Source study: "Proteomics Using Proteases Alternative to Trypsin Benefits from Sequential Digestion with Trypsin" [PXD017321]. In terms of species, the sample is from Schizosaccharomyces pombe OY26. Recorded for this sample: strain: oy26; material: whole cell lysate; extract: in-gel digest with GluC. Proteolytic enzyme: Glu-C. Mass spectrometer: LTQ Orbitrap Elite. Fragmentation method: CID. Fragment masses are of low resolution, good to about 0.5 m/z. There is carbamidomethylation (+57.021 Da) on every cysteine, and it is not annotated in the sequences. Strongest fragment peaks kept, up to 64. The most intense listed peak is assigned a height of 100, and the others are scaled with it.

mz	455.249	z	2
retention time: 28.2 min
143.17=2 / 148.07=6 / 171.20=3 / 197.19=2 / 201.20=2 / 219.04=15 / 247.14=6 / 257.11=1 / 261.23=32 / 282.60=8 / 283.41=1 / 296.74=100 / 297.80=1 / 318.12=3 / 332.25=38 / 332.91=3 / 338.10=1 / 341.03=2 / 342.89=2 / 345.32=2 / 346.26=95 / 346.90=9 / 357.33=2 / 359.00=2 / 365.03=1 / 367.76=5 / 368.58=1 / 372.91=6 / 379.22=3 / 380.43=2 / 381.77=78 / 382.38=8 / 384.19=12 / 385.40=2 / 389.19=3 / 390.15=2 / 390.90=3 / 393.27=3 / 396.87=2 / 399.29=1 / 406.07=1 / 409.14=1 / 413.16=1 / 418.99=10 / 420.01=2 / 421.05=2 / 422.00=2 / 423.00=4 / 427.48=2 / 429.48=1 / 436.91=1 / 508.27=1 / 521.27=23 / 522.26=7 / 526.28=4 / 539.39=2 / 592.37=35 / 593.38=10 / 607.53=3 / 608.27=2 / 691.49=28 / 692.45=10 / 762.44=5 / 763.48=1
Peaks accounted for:
- y1, 148.07
- y2, 219.04
- y3, 318.12
- y4, 389.19
- y5, 526.28
- b3, 384.19
- b4, 521.27
- b4++, 261.23
- b5, 592.37
- b5++, 296.74
- b6, 691.49
- b6++, 346.26
- b7, 762.44
- b7++, 381.77
- b4 M+1, 522.26
- b5 M+1, 593.38
- b6 M+1, 692.45
- b7 M+1, 763.48
Candidates, best first:
1) RVQHAVAE - 99%
Mods: none
Calculated monoisotopic mass: 908.4828 Da
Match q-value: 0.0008
Measured neutral mass: 908.483 Da
Order not fixed by the main ion series: R1-Q3